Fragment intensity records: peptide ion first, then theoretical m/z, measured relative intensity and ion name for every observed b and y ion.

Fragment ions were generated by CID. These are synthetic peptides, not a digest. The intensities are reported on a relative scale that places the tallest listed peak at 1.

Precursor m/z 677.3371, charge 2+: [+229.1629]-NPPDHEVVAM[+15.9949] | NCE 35
237.090(0.04) <y2>
336.159(0.03) <y3>
344.213(0.05) <b1>
395.706(0.04) <b5^2+>
435.227(0.02) <y4>
460.227(0.43) <b6^2+>
509.761(0.84) <b7^2+>
559.296(1.00) <b8^2+>
564.270(0.01) <y5>
594.814(0.74) <b9^2+>
653.346(0.06) <b4>
701.329(0.03) <y6>
790.405(0.05) <b5>
919.447(0.07) <b6>
1010.461(0.06) <y9>
1018.516(0.16) <b7>
1117.584(0.11) <b8>
1188.621(0.03) <b9>

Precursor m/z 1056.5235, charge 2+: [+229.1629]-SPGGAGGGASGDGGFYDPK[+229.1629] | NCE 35
317.202(0.02) <b1>
376.276(0.05) <y1>
473.328(1.00) <y2>
528.298(0.01) <b4>
588.355(0.02) <y3>
599.335(0.02) <b5>
656.357(0.02) <b6>
713.378(0.02) <b7>
751.419(0.01) <y4>
770.399(0.01) <b8>
841.437(0.04) <b9>
898.487(0.17) <y5>
928.469(0.03) <b10>
985.490(0.01) <b11>
1012.530(0.29) <y7>
1100.517(0.42) <b12>
1184.578(0.02) <y9>
1214.560(0.01) <b14>
1271.611(0.02) <y10>
1361.628(0.02) <b15>
1399.669(0.01) <y12>
1513.712(0.02) <y14>
1524.692(0.03) <b16>
1639.719(0.91) <b17>
1641.771(0.05) <y16>
1795.845(0.03) <y18>

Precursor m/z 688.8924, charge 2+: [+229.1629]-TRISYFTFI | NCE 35
279.170(0.07) <y2>
344.221(0.02) <b4^2+>
380.218(0.01) <y3>
425.753(0.04) <b5^2+>
487.319(0.02) <b2>
499.287(0.11) <b6^2+>
527.286(0.16) <y4>
549.811(0.58) <b7^2+>
600.403(0.07) <b3>
623.345(1.00) <b8^2+>
850.498(0.05) <b5>
997.567(0.15) <b6>
1046.567(0.01) <y8>
1098.615(0.22) <b7>
1245.683(0.05) <b8>

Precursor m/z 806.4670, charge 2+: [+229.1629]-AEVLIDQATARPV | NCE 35
301.207(0.07) <b1>
371.240(0.01) <y3>
371.714(0.02) <y7^2+>
429.227(0.02) <y8^2+>
430.250(0.28) <b2>
442.277(0.02) <y4>
529.318(0.25) <b3>
542.311(0.01) <y10^2+>
543.325(0.05) <y5>
591.846(0.05) <y11^2+>
614.362(0.07) <y6>
642.402(0.33) <b4>
656.367(0.01) <y12^2+>
699.401(0.80) <b11^2+>
742.421(1.00) <y7>
747.927(0.17) <b12^2+>
755.486(0.24) <b5>
857.448(0.15) <y8>
870.513(0.94) <b6>
970.532(0.19) <y9>
998.572(0.09) <b7>
1069.609(0.09) <b8>
1083.616(0.25) <y10>
1170.657(0.04) <b9>
1182.684(0.15) <y11>
1241.694(0.03) <b10>
1311.727(0.08) <y12>
1397.795(0.01) <b11>

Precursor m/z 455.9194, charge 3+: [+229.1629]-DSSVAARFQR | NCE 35
175.119(0.18) <y1>
225.627(0.02) <y3^2+>
303.178(0.08) <y2>
339.196(0.04) <y5^2+>
345.197(0.30) <b1>
374.714(0.04) <y6^2+>
424.248(0.03) <y7^2+>
432.229(0.08) <b2>
458.756(0.04) <b7^2+>
467.764(0.06) <y8^2+>
511.281(1.00) <y9^2+>
519.261(0.55) <b3>
532.290(0.11) <b8^2+>
596.320(0.98) <b9^2+>
606.347(0.32) <y4>
618.330(0.55) <b4>
677.384(0.01) <y5>
689.367(0.24) <b5>
748.421(0.01) <y6>
760.404(0.06) <b6>
847.490(0.02) <y7>

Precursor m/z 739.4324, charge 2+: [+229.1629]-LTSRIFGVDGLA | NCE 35
343.254(0.02) <b1>
474.256(0.01) <y5>
502.808(0.03) <b7^2+>
552.342(0.05) <b8^2+>
609.856(1.00) <b9^2+>
638.367(0.08) <b10^2+>
687.435(0.01) <b4>
694.909(0.09) <b11^2+>
947.588(0.01) <b6>
1103.677(0.02) <b8>
1135.611(0.03) <y11>
1275.726(0.01) <b10>

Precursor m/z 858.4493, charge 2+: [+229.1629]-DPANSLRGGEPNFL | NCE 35
345.197(0.53) <b1>
442.250(0.01) <b2>
490.266(0.09) <y4>
492.277(0.04) <b7^2+>
513.287(0.03) <b3>
549.299(0.04) <b9^2+>
602.309(0.01) <y11^2+>
613.820(0.48) <b10^2+>
627.330(0.05) <b4>
662.346(0.03) <b11^2+>
686.354(0.02) <y13^2+>
714.362(0.04) <b5>
719.368(0.24) <b12^2+>
733.352(0.01) <y7>
792.902(0.17) <b13^2+>
827.446(0.06) <b6>
889.453(0.03) <y8>
983.547(0.05) <b7>
1002.537(0.03) <y9>
1089.569(0.07) <y10>
1097.590(0.01) <b9>
1203.612(0.03) <y11>
1226.633(0.15) <b10>
1274.649(0.02) <y12>
1371.702(1.00) <y13>

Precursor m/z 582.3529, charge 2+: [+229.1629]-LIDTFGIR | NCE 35
175.119(0.07) <y1>
343.254(0.15) <b1>
345.224(0.03) <y3>
456.338(0.08) <b2>
492.293(0.02) <y4>
571.365(1.00) <b3>
593.341(0.83) <y5>
672.413(0.07) <b4>
708.367(0.07) <y6>
819.481(0.03) <b5>
821.452(0.09) <y7>
876.503(0.09) <b6>
989.587(0.05) <b7>

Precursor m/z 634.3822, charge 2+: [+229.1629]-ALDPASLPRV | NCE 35
301.207(0.03) <b1>
371.240(0.01) <y3>
414.291(0.03) <b2>
529.318(1.00) <b3>
575.843(0.04) <b9^2+>
739.446(0.95) <y7>
784.440(0.02) <b6>
854.473(0.01) <y8>
897.524(0.04) <b7>
967.557(0.02) <y9>